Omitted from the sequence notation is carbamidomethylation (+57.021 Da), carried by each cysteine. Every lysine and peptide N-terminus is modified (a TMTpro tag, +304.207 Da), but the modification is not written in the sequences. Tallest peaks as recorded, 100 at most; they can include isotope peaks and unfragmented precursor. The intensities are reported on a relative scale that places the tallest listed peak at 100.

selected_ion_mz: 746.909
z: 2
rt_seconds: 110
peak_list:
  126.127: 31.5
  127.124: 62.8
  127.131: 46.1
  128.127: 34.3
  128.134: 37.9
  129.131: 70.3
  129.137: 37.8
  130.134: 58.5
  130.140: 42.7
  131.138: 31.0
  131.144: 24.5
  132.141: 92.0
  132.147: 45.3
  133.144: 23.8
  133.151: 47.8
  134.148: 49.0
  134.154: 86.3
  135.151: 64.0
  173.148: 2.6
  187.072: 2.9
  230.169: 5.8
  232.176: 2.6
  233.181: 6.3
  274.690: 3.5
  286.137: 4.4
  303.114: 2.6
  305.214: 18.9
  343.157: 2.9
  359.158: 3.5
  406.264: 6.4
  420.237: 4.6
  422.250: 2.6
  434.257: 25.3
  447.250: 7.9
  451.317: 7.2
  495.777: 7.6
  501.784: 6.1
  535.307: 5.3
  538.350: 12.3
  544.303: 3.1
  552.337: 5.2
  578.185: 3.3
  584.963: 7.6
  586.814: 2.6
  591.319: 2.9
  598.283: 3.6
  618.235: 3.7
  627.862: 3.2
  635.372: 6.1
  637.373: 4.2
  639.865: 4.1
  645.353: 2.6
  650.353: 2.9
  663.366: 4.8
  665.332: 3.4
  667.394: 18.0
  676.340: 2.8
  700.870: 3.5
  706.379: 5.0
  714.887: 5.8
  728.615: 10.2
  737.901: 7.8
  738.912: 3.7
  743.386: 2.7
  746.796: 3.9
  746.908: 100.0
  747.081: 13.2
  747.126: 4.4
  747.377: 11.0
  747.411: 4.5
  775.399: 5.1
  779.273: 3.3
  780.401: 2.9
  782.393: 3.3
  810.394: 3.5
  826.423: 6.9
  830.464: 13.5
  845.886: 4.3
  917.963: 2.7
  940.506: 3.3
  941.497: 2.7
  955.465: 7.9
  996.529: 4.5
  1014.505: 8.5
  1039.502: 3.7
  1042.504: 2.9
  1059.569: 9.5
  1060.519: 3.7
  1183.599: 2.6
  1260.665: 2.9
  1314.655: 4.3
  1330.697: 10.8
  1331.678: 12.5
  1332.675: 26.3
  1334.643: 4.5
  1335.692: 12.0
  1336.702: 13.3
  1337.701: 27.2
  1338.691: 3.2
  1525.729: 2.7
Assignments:
746.908 precursor++
132.141 reporter ion
134.154 reporter ion
129.131 reporter ion
135.151 reporter ion
127.124 reporter ion
130.134 reporter ion
134.148 reporter ion
133.151 reporter ion
127.131 reporter ion
132.147 reporter ion
130.140 reporter ion
128.134 reporter ion
129.137 reporter ion
128.127 reporter ion
126.127 reporter ion
131.138 reporter ion
434.257 b1
131.144 reporter ion
133.144 reporter ion
305.214 intact tag
667.394 y3
830.464 y4
538.350 y2
1059.569 y6
1014.505 a6
955.465 b5
737.901 precursor-H2O++
451.317 y1
826.423 b4
406.264 a1
635.372 a3
535.307 b2
663.366 b3
940.506 y5-H2O
1042.504 b6
941.497 y5-NH3
645.353 b3-H2O
ID: ETQYESK (prob. 99%)
Mods: only the fixed ones | Theoretical neutral mass: 1491.8066 Da | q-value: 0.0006 | Species: Homo sapiens | Measured neutral mass: 1491.803 Da | Termini: one end was not made by the enzyme | Residues whose order the peaks leave open: none

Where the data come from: Sample species: Homo sapiens. Experimental condition: run type: fraction series; material: spinal cord tissue; extract: high-pH reversed-phase peptide fraction; fraction: 55. The sample was digested using trypsin. Instrument: Orbitrap Astral, HCD.